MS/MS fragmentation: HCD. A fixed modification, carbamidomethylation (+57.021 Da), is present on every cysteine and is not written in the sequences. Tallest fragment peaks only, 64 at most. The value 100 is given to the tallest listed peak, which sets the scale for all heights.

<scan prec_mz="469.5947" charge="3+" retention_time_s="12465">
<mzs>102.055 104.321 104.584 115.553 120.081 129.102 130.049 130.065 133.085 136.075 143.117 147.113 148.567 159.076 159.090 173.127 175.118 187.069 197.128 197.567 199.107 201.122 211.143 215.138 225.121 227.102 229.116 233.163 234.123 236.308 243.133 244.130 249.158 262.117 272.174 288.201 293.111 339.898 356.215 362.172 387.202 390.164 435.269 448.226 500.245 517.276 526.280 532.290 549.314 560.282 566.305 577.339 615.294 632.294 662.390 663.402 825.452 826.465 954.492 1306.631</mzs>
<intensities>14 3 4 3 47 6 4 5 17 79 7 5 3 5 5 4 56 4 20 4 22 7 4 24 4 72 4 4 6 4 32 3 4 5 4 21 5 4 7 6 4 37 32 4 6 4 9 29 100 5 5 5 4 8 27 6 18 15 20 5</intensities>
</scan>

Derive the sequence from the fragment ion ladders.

The precursor ion (m/z 469.5947, charge 3+) has a neutral mass of 1405.762 Da.

Beginning at water plus a proton (19.018), read the y ions from the C-terminus:
y1 175.118: +156.100 = R
y2 288.201: +113.083 = L/I
y3 435.269: +147.068 = F
y4 549.314: +114.045 = N
y5 662.390: +113.076 = L/I
y6 825.452: +163.062 = Y
y7 954.492: +129.040 = E
MH+ - last y ion: 452.28 = a gap, left open

Here is the b series, read from the N-terminus and starting from a proton (1.007):
b2 243.133: +242.126 = a gap, perhaps E + L/I, or K + N
b3 356.215: +113.082 = L/I

Across the two ladders, b 356.215 to the complement of y 954.492: 97.07 = P

The steps fix <242.126>LPEYLNFLR, where a mass stands for residues that they leave open. L = Leu or Ile.

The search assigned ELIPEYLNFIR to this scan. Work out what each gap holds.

Gap 242.126 -> EL (242.127)
Total: 1405.761 Da calculated, 1405.762 Da from the precursor.

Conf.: confident, 99%
Ion assignments:
| m/z | ion |
|---|---|
| 102.055 | a1 |
| 120.081 | imm. F |
| 136.075 | imm. Y |
| 175.118 | y1 |
| 199.107 | internal-PE-CO |
| 211.143 | internal-IP |
| 215.138 | a2 |
| 225.121 | b2-H2O |
| 227.102 | internal-PE |
| 234.123 | internal-NF-CO |
| 243.133 | b2 |
| 262.117 | internal-NF |
| 288.201 | y2 |
| 293.111 | internal-EY |
| 356.215 | b3 |
| 390.164 | internal-PEY |
| 435.269 | y3 |
| 517.276 | y8-H2O++ |
| 526.280 | y8++ |
| 532.290 | y4-NH3 |
| 549.314 | y4 |
| 662.390 | y5 |
| 825.452 | y6 |
| 954.492 | y7 |